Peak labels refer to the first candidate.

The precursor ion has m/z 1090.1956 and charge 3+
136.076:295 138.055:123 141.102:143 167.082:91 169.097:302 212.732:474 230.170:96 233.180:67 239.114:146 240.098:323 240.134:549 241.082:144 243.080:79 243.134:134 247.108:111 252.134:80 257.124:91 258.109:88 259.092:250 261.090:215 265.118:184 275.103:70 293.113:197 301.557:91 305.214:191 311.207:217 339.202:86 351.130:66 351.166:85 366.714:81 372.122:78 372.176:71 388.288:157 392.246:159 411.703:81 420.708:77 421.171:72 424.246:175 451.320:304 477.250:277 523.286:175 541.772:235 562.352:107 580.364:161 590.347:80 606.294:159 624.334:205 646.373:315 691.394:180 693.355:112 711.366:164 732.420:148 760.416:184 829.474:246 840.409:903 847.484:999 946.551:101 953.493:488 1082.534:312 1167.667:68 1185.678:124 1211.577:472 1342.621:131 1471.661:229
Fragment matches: y1 = 451.320, y2 = 580.364, b1 = 392.246, b2 = 523.286, b3 = 624.334, b4 = 711.366, b5 = 840.409, b6 = 953.493, b7 = 1082.534, b8 = 1211.577, b9 = 1342.621, b10 = 1471.661, y2-H2O = 562.352, y5-CH4SO = 847.484, y6-CH4SO = 946.551, y9-CH4SO = 1185.678, b4-H2O = 693.355, internal-PAA = 240.134, internal-PAAV = 339.202, internal-ELE = 372.176, internal-YEQ = 421.171, immonium Y = 136.076, intact tag = 305.214
Matches:
  (+304.21)-SMTSELEEMEYEQQPAAVPSM(+15.99)EK(+304.21): very likely, 90%
PTMs: a TMTpro tag on the N-terminus, oxidation on M21 and a TMTpro tag on K23; Molecular formula: C126[13C]14H224N28[15N]4O50S3; Calculated mass: 3267.5482 Da; Share of listed intensity explained: 50%; Cleavages seen: 12 of 22; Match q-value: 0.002; Observed mass: 3267.565 Da; Stretches of unproven order: Y11-M21

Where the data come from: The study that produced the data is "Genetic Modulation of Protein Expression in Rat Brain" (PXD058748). In terms of species, the sample is from Rattus norvegicus. Conditions of this sample: material: whole brain. Cleaved with trypsin. Instrument = Orbitrap Fusion; fragmentation = HCD.